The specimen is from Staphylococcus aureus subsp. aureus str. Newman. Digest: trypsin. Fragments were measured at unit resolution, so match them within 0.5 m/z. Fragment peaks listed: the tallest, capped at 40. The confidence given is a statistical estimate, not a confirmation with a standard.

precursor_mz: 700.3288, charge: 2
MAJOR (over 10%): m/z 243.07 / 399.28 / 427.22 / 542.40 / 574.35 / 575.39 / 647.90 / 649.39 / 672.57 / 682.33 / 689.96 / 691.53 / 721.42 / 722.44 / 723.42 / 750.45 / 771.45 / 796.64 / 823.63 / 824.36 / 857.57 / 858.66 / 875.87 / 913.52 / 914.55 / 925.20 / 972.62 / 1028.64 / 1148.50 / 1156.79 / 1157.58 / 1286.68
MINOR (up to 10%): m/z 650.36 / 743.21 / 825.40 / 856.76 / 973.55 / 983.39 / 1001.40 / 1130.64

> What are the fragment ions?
{"b(2)": 243.07, "y(3)": 399.28, "y(5)": 649.39, "parent-H2O++": 691.53, "y(6)": 750.45, "y(7)": 913.52, "y(7) 13C": 914.55, "b(8)-H2O": 983.39, "b(8)": 1001.40, "y(8)": 1028.64, "b(9)": 1148.50, "y(9)": 1157.58, "y(10)": 1286.68}

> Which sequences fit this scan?
IEEDYTSYFPK[Label:13C(6)15N(2)] 99%

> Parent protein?
Bifunctional autolysin (atl, P0C5Z8), residues 238 to 248 (not unique: other genes encoding it, 18).

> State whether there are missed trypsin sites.
Missed sites: 0.

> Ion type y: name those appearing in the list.
y3, y5, y6, y7, y8, y9 and y10.